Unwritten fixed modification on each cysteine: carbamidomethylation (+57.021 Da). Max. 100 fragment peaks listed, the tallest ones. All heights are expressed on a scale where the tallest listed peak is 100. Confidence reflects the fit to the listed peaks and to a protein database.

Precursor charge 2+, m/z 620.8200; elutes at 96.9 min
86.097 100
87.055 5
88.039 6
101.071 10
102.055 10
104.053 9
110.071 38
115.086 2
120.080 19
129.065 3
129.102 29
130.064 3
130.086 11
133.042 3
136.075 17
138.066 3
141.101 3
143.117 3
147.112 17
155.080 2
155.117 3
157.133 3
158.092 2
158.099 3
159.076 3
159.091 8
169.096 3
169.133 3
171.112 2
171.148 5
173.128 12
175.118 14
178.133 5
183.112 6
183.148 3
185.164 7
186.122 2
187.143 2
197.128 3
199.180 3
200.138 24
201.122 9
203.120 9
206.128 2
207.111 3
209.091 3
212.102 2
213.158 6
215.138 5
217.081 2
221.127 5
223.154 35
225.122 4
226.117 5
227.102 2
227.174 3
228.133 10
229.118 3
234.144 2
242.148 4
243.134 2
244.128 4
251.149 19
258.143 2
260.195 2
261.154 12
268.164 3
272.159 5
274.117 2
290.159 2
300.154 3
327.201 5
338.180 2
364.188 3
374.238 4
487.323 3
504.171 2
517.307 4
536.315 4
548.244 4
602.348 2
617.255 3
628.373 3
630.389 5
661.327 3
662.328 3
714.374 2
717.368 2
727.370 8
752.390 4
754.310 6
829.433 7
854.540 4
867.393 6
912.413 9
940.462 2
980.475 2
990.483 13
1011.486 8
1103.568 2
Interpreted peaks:
- 147.112: y1+ +K
- 261.154: y2+ +N
- 374.238: y3+ +L
- 487.323: y4+ +L
- 602.348: y5+ +D
- 717.368: y6+ +D
- 990.483: y8+ +SW
- 1103.568: y9+ +I
- 251.149: b2+ +HI
- 338.180: b3+ +S
- 754.310: b6+ +WDD
- 867.393: b7+ +L
- 980.475: b8+ +L
- 129.102: y1-H2O+
- 130.086: y1-NH3+
- 244.128: y2-NH3+
- 223.154: a2+
- 173.128: internal IS-CO
- 183.112: internal IS-H2O
- 199.180: internal LL-CO
- 200.138: internal LN-CO
- 201.122: internal IS
- 227.174: internal LL
- 228.133: internal LN
- 229.118: internal DL
- 274.117: internal SW
- 504.171: internal SWDD
- 86.097: immonium L/I
- 87.055: immonium N
- 88.039: immonium D
- 110.071: immonium H
- 159.091: immonium W
Leading candidate: HISWDDLLNK (99%)
Chemical formula: C56H85N15O17 | Calculated mass: 1239.6248 Da | Precursor mass error: +0.5 ppm | Bond coverage: 9 of 9 | From protein: Ribosomal protein S6 kinase beta-2 (RPS6KB2, A0A671V0C7) | Location: 332-341 | Taxon: Sparus aurata | Stretches of unproven order: none

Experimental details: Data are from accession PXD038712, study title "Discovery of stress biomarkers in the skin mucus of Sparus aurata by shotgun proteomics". Derived from Sparus aurata. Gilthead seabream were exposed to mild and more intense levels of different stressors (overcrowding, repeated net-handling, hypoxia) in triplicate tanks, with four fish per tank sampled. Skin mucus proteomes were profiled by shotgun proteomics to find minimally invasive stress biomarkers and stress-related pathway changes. Sample conditions: material: skin mucus; treatment: hypoxia. Protein cleavage by trypsin. The experiment used Q Exactive as its mass spectrometer.